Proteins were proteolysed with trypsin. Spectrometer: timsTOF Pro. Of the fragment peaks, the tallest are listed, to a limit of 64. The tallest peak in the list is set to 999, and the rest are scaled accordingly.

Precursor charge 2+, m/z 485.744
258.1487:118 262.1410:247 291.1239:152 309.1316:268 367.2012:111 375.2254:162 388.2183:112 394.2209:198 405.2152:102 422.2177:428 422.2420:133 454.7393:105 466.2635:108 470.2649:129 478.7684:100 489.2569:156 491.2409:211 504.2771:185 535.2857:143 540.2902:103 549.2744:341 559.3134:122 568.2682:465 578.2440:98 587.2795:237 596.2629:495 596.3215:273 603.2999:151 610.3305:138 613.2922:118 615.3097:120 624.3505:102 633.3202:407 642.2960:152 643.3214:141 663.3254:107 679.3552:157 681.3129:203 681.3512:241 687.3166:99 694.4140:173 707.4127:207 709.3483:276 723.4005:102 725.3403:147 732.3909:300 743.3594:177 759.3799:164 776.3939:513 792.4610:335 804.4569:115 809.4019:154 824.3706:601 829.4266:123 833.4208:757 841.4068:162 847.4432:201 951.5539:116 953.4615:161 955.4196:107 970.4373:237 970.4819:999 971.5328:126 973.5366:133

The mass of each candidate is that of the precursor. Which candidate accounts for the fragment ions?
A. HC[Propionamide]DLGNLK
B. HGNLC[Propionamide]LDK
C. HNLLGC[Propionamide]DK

B = HGNLC[Propionamide]LDK. Matched b and y ions per candidate: 2 for A, 10 for B and 4 for C.

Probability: 99%
Fragment annotation: 262.1410 = y2, 291.1239 = b3-H2O, 309.1316 = b3, 375.2254 = y3, 394.2209 = a4, 422.2177 = b4, 549.2744 = y4, 568.2682 = a5, 596.2629 = b5, 681.3512 = a6, 709.3483 = b6, 759.3799 = y6-NH3, 776.3939 = y6, 824.3706 = b7, 833.4208 = y7, 970.4819 = parent